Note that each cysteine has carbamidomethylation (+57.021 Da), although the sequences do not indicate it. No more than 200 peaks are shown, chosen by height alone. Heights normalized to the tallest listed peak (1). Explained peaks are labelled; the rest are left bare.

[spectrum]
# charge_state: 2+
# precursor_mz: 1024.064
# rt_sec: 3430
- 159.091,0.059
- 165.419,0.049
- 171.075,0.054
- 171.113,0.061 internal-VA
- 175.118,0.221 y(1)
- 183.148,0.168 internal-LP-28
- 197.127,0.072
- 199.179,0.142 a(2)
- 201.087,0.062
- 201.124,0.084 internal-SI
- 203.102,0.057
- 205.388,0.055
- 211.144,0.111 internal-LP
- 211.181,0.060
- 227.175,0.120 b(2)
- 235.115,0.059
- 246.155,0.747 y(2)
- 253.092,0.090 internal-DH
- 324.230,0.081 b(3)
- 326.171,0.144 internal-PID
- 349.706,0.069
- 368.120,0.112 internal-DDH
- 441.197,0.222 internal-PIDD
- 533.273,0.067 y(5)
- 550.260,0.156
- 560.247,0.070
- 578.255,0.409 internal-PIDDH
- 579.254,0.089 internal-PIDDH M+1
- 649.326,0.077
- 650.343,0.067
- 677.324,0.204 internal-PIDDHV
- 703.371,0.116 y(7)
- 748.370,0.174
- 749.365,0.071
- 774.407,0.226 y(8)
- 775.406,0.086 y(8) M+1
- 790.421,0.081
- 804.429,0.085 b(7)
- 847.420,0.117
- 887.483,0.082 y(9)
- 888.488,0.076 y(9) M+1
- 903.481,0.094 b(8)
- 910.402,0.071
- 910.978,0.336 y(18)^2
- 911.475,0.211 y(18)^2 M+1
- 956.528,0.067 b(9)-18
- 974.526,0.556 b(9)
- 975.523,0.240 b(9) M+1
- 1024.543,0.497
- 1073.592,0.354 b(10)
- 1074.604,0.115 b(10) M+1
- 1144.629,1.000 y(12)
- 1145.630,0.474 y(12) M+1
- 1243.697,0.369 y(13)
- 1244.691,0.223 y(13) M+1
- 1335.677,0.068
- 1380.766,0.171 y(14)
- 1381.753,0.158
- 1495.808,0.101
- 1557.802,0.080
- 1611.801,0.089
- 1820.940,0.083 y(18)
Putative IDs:
1. ILPIDDHVAVSIAGLTADAR, 99%
Bond coverage: 13 of 19; Measured neutral mass: 2046.113 Da; Order taken from the database: I4-D6, G14-L15, T16-D18

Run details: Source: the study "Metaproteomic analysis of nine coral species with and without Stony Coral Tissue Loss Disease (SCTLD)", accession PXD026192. Proteins were proteolysed with trypsin. Instrument = Orbitrap Fusion Lumos.